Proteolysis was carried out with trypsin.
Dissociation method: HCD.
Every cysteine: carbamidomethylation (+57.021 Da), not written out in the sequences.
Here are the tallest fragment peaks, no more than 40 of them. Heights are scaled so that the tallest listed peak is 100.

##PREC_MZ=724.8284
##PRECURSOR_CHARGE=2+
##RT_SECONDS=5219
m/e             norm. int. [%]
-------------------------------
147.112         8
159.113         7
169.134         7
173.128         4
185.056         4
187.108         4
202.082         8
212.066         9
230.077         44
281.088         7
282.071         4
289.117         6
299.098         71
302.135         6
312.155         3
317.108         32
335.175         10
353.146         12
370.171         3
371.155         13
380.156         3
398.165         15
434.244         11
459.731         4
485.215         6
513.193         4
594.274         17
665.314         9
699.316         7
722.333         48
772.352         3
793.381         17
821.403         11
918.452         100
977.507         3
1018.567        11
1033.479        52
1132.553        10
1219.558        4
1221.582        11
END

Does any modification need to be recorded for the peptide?
None to report.

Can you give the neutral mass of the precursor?
1447.642 Da, obtained as 2 × (m/z − 1.00728).

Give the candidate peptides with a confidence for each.
1. DNSVDPVGACVGMK (high)

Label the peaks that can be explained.
y1 = 147.112 | internal SV-CO = 159.113 | internal SV = 187.108 | a2 = 202.082 | b2-H2O = 212.066 | b2 = 230.077 | a3 = 289.117 | b3-H2O = 299.098 | internal SVD = 302.135 | internal VDP = 312.155 | b3 = 317.108 | y3 = 335.175 | b4-H2O = 398.165 | y4 = 434.244 | y9++ = 459.731 | internal PVGAC = 485.215 | b5-H2O = 513.193 | y5 = 594.274 | y6 = 665.314 | y7 = 722.333 | y8 = 821.403 | y9 = 918.452 | y10 = 1033.479 | y11 = 1132.553

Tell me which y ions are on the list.
y1, y3, y4, y5, y6, y7, y8, y9, y10 and y11.

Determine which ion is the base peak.
The ion y9 gives the peak at m/z 918.452; it corresponds to the last 9 residues (PVGACVGMK), charge 1+.

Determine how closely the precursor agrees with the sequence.
Expected m/z 724.8291; deviation -0.9 ppm.